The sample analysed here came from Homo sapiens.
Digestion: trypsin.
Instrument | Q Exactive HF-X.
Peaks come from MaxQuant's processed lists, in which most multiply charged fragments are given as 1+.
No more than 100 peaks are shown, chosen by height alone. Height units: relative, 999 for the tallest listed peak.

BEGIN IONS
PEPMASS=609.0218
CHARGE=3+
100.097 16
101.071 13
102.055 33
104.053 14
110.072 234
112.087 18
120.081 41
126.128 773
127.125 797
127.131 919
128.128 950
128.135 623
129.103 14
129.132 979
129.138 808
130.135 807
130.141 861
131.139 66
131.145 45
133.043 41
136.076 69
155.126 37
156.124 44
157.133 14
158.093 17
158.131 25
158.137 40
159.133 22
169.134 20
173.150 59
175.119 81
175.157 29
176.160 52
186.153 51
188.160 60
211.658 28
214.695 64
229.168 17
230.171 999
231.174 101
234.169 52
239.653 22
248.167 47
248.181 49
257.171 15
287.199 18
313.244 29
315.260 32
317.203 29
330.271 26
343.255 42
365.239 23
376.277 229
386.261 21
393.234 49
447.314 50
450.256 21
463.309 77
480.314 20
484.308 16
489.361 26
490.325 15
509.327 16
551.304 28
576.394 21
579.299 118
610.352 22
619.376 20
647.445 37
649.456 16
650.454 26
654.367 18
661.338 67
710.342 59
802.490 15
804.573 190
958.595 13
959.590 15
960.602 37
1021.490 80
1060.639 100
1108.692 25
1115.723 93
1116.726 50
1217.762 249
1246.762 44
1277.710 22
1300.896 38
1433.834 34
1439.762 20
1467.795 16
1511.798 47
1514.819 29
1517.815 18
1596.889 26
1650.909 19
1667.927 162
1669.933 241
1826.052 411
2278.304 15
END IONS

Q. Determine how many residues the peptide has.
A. It has 10 residues.

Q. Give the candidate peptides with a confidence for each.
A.
* (tmt)-YGEMPVDK(tmt)AK(tmt)	almost certain

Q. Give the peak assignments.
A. 102.06: immonium E, 104.05: immonium M, 126.13: tag reporter, 127.13: tag reporter, 127.13: tag reporter, 128.13: tag reporter, 128.14: tag reporter, 129.13: tag reporter, 129.14: tag reporter, 130.14: tag reporter, 130.14: tag reporter, 131.14: tag reporter, 131.15: tag reporter, 136.08: immonium Y, 230.17: intact tag, 231.17: intact tag isotope, 365.24: a1, 376.28: y1, 393.23: b1, 447.31: y2, 450.26: b2, 551.30: a3, 579.30: b3, 710.34: b4, 804.57: y3, 1021.49: b7, 1115.72: y6, 1116.73: y6 isotope, 1246.76: y7

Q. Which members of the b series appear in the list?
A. b1, b2, b3, b4 and b7.

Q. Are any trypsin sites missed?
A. The peptide has 1, after K8.

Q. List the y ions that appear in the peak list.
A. y1, y2, y3, y6 and y7.

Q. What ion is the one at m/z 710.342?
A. Peak m/z 710.342 -> b4: the first 4 residues (YGEM), charge 1+.